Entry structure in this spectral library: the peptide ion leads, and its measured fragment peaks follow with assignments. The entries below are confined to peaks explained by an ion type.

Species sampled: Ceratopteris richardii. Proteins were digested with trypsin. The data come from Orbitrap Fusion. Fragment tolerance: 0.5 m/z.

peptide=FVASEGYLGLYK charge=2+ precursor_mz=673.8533
<pre>
247.1	1329 b2
292.2	771 y2-H2O
480.4	3235 y4
593.4	1959 y5
664.6	3591 prec-H2O 2+
813.6	2505 y7
814.5	1389 y7 iso1
896.5	805 a9
942.4	1894 y8
943.5	819 y8 iso1
1029.5	2009 y9
1037.4	792 b10
1100.6	9999 y10
1101.5	4004 y10 iso1
</pre>
Assignment confidence: confident, 99%